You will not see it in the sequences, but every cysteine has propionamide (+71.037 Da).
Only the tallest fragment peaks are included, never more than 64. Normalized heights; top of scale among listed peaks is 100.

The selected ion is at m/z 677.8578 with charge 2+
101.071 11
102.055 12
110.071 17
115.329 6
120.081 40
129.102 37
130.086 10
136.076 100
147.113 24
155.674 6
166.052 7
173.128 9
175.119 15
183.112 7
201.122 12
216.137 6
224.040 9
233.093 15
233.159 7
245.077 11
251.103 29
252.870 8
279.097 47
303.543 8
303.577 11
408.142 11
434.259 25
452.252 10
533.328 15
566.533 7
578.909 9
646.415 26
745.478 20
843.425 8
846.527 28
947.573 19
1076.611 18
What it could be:
1. YDETTVLVSSLK | near certain
Formula: C60H99N13O22
Calculated monoisotopic mass: 1353.7028 Da
Precursor mass error: -1.3 ppm
Source protein: Ubiquitin-like modifier-activating enzyme ATG7 (ATG7, A0AAA9T663)
Taxon: Bos taurus
Order not fixed by the main ion series: Y1-D2, S9-L11
Fragment assignments: Imm-E 102.055, y1-H2O 129.102, y1-NH3 130.086, Imm-Y 136.076, y1 147.113, int(TV-CO) 173.128, int(TV-H2O) 183.112, int(TV) 201.122, int(DE) 245.077, a2 251.103, b2 279.097, b3 408.142, y4 434.259, y5 533.328, y6 646.415, y7 745.478, y8 846.527, y9 947.573, y10 1076.611

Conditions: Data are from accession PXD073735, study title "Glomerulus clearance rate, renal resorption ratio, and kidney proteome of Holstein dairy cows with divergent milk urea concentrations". Origin (species): Bos taurus. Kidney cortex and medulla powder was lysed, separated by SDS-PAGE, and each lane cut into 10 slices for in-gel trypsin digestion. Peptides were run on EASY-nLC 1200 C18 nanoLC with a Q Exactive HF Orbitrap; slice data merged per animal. Experimental condition: strain: German Holstein; material: kidney cortex and medulla; medium: total mixed ration, 15% crude protein. enzyme=trypsin. Analysis was carried out on Q Exactive HF.